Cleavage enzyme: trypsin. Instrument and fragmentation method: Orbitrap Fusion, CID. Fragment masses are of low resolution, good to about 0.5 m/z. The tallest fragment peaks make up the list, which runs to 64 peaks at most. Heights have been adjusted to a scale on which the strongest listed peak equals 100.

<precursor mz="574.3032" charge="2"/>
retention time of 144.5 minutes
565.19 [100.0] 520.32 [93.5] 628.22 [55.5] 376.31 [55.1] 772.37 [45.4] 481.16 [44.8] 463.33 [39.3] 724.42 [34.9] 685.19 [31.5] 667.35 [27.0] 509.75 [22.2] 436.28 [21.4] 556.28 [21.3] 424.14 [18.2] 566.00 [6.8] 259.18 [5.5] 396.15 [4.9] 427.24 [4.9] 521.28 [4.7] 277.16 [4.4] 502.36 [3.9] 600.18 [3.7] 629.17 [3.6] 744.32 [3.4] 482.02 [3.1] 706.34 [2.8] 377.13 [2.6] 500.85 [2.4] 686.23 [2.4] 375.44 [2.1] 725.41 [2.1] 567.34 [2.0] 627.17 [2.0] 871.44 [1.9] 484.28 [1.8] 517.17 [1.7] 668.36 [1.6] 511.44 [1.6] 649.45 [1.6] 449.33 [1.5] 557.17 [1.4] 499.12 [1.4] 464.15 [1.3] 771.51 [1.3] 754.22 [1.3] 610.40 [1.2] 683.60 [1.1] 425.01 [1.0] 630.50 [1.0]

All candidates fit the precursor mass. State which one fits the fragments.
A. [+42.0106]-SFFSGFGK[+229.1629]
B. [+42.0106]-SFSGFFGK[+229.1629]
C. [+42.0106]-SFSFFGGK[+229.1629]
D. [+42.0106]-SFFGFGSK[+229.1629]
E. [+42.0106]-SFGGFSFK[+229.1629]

Choice D, [+42.0106]-SFFGFGSK[+229.1629]. For the b and y ions, the match counts are 9 for A, 6 for B, 7 for C, 14 for D and 7 for E.

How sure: firm, 99%
Identified fragments:
376.31: y1
463.33: y2
520.32: y3
667.35: y4
724.42: y5
436.28: y6++
509.75: y7++
277.16: b2
424.14: b3
481.16: b4
628.22: b5
685.19: b6
772.37: b7
502.36: y3-H2O
706.34: y5-H2O
427.24: y6-H2O++
259.18: b2-H2O
396.15: a3
600.18: a5
744.32: a7
565.19: precursor-H2O++
377.13: y1 iso1
425.01: b3 iso1
464.15: y2 iso1
482.02: b4 iso1
521.28: y3 iso1
629.17: b5 iso1
668.36: y4 iso1
686.23: b6 iso1
725.41: y5 iso1